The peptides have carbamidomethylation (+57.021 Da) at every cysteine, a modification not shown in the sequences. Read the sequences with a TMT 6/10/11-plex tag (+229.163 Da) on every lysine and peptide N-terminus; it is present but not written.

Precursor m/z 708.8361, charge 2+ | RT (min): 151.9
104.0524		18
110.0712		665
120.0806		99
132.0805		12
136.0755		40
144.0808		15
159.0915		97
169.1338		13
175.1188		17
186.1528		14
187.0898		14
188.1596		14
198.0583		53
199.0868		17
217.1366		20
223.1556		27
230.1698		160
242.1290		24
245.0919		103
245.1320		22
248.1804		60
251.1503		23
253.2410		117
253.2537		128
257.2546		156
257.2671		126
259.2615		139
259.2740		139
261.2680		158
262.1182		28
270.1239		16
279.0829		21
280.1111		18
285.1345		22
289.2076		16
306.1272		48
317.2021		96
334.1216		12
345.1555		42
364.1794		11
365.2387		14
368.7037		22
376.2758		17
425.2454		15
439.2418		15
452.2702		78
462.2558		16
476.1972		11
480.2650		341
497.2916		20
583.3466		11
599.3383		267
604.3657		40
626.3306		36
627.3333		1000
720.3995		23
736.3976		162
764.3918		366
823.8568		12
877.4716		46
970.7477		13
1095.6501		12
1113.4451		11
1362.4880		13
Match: SYFHLM(ox)MWG (possible); or SYFHLMM(ox)WG (possible)
The doubt is over which residue is modified.
Species: Mytilus galloprovincialis; Neutral mass: 1415.658 Da
Peak labels, taking the likeliest candidate:
mz,ion
627.3333,b3
110.0712,H immonium
764.3918,b4
480.2650,b2
599.3383,a3
736.3976,a4
230.1698,cleaved tag
120.0806,F immonium
159.0915,W immonium
317.2021,b1
452.2702,a2
877.4716,b5
136.0755,Y immonium
262.1182,y2
223.1556,int. HL-28
251.1503,int. HL
285.1345,int. FH
279.0829,int. M(ox)M
104.0524,M immonium
289.2076,a1
462.2558,b2-18
439.2418,b5(2+)
476.1972,y4-64

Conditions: Organism: Mytilus galloprovincialis. Sample conditions: material: oocytes; multiplexed conditions: seawater control, DMSO 1.5 M, ethylene glycol 1.5 M, each cryoprotectant with flash freezing or monitored slow freezing; fraction: 8. The enzyme used for digestion was trypsin. The measurements were made on LTQ Orbitrap Elite.